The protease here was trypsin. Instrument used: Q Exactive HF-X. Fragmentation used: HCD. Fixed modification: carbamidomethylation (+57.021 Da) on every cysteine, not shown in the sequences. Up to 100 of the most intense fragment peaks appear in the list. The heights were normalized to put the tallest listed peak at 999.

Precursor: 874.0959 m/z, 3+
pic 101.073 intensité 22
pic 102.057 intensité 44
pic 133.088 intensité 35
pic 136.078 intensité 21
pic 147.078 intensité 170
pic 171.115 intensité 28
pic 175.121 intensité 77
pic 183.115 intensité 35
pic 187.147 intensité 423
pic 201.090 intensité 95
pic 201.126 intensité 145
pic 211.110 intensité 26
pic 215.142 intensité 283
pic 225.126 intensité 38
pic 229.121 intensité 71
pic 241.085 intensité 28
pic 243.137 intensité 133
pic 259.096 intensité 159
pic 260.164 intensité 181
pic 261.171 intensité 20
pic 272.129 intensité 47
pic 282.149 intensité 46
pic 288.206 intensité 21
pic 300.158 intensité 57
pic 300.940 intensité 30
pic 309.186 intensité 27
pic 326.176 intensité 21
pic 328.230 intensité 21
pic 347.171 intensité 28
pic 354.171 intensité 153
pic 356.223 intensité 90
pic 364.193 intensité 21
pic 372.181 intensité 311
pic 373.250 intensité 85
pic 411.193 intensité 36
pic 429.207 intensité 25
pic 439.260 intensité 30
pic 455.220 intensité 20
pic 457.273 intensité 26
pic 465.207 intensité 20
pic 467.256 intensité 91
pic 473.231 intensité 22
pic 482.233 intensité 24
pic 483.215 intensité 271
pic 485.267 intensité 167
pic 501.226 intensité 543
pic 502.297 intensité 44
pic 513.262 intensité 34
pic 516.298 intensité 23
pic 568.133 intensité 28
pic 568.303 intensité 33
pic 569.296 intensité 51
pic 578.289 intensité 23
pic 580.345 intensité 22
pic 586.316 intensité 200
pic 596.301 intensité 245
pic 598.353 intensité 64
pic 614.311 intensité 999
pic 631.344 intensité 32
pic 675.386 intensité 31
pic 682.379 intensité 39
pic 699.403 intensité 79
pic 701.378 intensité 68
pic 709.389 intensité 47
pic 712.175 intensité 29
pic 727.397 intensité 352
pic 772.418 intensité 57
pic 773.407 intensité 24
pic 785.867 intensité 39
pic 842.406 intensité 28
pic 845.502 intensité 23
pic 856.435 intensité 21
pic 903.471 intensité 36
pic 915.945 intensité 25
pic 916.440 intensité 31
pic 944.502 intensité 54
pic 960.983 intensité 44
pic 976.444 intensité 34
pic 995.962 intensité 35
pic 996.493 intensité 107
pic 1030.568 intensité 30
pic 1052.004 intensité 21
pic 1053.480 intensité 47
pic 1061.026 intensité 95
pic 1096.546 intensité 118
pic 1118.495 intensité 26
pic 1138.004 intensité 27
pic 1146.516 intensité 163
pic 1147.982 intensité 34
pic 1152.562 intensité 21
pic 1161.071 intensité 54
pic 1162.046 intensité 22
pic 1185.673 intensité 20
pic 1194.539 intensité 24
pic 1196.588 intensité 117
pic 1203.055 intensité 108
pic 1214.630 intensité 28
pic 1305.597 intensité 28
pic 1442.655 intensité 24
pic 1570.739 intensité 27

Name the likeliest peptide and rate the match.
  EVAEAEADQFRVEAMATANANQVR	99%

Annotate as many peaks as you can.
175.121 (y1+) | 516.298 (y4+) | 701.378 (y6+) | 772.418 (y7+) | 944.502 (y9+) | 903.471 (y16++) | 960.983 (y17++) | 996.493 (y18++) | 1061.026 (y19++) | 1096.546 (y20++) | 1161.071 (y21++) | 1196.588 (y22++) | 229.121 (b2+) | 300.158 (b3+) | 429.207 (b4+) | 856.435 (y8-NH3+) | 1152.562 (y21-NH3++) | 211.110 (b2-H2O+) | 282.149 (b3-H2O+) | 411.193 (b4-H2O+) | 482.233 (b5-H2O+) | 102.057 (a1+) | 201.126 (a2+) | 101.073 (imm(Q))

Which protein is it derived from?
Flotillin (CKN69_01455, A0A2R7ZYP2, Carnobacterium divergens), residues 337 to 360; it is shared, with other genes numbering 2.

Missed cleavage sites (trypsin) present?
It contains 1, located after R11.

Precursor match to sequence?
theoretical_mz=874.0855; error=+11.9 ppm.

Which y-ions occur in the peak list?
y1, y4, y6, y7, y9, y16, y17, y18, y19, y20, y21 and y22.